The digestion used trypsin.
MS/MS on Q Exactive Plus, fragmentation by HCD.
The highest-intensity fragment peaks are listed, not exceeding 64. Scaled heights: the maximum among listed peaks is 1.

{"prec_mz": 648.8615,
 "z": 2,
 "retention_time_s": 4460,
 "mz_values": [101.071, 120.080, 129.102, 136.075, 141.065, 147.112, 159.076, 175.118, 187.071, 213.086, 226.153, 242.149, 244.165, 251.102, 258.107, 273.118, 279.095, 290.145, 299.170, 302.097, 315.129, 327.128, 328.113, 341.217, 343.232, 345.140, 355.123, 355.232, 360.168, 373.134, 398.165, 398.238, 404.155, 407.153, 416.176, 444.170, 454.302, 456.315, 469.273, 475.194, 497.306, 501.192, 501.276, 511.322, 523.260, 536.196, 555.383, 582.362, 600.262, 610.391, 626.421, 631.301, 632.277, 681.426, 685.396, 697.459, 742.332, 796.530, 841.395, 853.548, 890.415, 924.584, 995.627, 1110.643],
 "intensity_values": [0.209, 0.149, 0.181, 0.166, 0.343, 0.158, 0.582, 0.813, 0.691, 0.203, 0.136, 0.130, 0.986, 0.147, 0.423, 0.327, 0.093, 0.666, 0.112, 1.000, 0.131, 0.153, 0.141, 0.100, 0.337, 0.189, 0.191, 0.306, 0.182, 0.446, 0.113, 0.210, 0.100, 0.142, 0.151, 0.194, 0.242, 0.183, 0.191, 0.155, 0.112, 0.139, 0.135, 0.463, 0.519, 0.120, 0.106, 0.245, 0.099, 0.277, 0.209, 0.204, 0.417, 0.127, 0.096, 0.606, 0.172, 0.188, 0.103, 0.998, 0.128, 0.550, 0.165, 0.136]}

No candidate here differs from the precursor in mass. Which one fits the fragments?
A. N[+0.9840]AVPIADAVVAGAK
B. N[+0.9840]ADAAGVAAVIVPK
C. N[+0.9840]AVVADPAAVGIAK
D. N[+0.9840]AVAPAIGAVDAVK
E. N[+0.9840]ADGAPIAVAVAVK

The answer is B. Number of matched b and y ions: 3 for A, 20 for B, 3 for C, 3 for D and 5 for E.

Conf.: near certain, 98%
Marked peaks: {"147.11": "y1+", "244.17": "y2+", "343.23": "y3+", "456.32": "y4+", "555.38": "y5+", "626.42": "y6+", "697.46": "y7+", "796.53": "y8+", "853.55": "y9+", "924.58": "y10+", "995.63": "y11+", "1110.64": "y12+", "187.07": "b2+", "302.10": "b3+", "373.13": "b4+", "444.17": "b5+", "501.19": "b6+", "600.26": "b7+", "742.33": "b9+", "841.40": "b10+", "129.10": "y1-H2O+", "226.15": "y2-H2O+", "355.12": "b4-H2O+", "159.08": "a2+", "345.14": "a4+", "416.18": "a5+", "242.15": "VAA internal", "258.11": "ADA internal", "299.17": "AAGV internal", "315.13": "DAAG internal", "341.22": "VAAV internal", "355.23": "AAVI internal"}